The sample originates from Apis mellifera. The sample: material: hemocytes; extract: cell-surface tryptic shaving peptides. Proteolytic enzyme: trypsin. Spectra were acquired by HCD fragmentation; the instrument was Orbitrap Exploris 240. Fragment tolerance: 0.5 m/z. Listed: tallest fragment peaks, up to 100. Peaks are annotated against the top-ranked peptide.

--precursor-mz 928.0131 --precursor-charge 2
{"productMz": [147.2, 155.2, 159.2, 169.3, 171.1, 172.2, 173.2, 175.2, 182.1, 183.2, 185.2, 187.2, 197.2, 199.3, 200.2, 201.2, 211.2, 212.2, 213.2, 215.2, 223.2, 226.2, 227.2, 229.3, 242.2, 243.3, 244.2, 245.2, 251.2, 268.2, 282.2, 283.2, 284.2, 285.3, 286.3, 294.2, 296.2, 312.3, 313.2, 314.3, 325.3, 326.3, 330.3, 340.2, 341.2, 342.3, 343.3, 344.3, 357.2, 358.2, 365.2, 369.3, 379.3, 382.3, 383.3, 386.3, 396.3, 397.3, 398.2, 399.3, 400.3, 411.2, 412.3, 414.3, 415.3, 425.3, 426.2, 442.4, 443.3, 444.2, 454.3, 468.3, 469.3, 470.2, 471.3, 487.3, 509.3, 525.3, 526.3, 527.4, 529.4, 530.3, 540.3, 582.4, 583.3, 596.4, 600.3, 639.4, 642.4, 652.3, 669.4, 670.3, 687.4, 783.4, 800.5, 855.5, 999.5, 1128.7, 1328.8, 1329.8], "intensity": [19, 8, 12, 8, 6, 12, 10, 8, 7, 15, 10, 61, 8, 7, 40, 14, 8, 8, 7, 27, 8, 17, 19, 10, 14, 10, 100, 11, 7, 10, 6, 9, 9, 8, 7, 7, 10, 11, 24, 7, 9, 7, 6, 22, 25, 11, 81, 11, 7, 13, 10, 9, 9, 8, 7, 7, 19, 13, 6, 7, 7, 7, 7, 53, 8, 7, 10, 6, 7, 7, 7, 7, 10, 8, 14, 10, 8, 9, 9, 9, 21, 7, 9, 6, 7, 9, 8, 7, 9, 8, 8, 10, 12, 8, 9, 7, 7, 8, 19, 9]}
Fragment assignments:
147.2  y1
187.2  a2
197.2  b2-H2O
215.2  b2
226.2  y2-H2O
227.2  y2-NH3
244.2  y2
325.3  b3-H2O or y3-H2O
343.3  y3 or b3
386.3  a4
396.3  b4-H2O
414.3  b4
415.3  b4 M+1
425.3  y4-NH3
442.4  y4
443.3  y8 2+
509.3  b5-H2O
527.4  b5
529.4  y5
530.3  y5 M+1
596.4  b6-H2O
642.4  y6
999.5  y9
1128.7  y10
1328.8  y12
1329.8  y12 M+1
Candidates:
  TIQAISLENNEISVVPK, 99%
Chemical formula: C81H139N21O28 | Precursor mass error: +1.0 ppm | Backbone bonds with an ion: 11 of 16 | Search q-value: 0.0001